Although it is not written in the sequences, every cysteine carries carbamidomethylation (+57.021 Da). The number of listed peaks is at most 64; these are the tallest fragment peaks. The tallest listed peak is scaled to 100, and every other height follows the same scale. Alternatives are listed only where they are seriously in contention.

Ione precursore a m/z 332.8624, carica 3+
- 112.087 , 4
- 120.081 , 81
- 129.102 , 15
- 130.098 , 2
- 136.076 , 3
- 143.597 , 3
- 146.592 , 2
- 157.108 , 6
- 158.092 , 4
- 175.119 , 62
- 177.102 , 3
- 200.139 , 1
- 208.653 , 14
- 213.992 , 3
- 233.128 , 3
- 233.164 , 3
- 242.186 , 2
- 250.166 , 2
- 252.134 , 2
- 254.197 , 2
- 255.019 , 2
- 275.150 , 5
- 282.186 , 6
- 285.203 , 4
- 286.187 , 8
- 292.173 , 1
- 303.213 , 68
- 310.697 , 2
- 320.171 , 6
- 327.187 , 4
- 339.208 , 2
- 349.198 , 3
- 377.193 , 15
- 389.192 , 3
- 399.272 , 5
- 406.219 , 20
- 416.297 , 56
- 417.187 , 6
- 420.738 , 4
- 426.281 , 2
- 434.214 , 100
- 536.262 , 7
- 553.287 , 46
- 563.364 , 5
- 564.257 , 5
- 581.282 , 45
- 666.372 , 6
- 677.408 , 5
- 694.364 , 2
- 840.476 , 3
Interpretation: RYGGFLKR
Match probability: 99%
Alternatives: n/a
PTMs: none
Formula: C46H73N15O10
Precursor error: -1.1 ppm
Matched intensity: 92%
Bonds covered: 7 of 7
Source protein: Proenkephalin-A (PENK, P01210)
Protein positions: 229-236
Neutral mass: 995.565 Da
Order not fixed by the main ion series: none
Annotation: 112.087 imm(R-NH3); 120.081 imm(F); 136.076 imm(Y); 143.597 y2-NH3++; 157.108 y1-H2O; 158.092 y1-NH3; 175.119 y1; 200.139 y3-NH3++; 208.653 y3++; 242.186 internal LK; 282.186 y4++; 285.203 y2-H2O; 286.187 y2-NH3; 292.173 a2; 303.213 y2; 310.697 y5++; 320.171 b2; 327.187 p-NH3+++; 339.208 y6++; 349.198 a3; 377.193 b3; 399.272 y3-NH3; 406.219 a4; 416.297 y3; 417.187 b4-NH3; 420.738 y7++; 434.214 b4; 553.287 a5; 563.364 y4; 564.257 b5-NH3; 581.282 b5; 666.372 a6; 677.408 y6; 694.364 b6; 840.476 y7

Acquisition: Sample origin: Homo sapiens. The protease used was trypsin. Fragment ions were generated by HCD.